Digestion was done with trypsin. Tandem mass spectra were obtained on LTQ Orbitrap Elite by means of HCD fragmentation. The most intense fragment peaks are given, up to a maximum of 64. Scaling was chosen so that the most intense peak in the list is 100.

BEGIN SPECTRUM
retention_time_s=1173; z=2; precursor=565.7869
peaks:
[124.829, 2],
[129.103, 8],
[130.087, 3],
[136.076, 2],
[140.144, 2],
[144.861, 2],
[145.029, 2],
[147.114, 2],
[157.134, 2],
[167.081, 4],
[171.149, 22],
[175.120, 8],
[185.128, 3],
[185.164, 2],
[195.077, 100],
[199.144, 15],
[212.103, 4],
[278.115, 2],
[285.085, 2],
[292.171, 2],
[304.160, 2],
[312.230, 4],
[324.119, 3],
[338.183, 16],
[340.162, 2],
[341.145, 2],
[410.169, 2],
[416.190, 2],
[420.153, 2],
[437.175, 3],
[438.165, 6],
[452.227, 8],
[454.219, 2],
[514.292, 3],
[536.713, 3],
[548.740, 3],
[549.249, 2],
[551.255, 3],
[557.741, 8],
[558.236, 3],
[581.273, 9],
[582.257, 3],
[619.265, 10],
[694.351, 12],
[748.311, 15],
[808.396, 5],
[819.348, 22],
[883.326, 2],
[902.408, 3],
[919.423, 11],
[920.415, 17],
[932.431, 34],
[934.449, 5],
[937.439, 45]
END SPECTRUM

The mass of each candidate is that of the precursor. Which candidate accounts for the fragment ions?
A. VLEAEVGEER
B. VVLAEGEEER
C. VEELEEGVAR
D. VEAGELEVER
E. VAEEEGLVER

B.

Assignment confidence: very high, 99%
Identified fragments:
171.149 → a2
175.120 → y1
199.144 → b2
304.160 → y2
312.230 → b3
619.265 → y5
748.311 → y6
819.348 → y7
932.431 → y8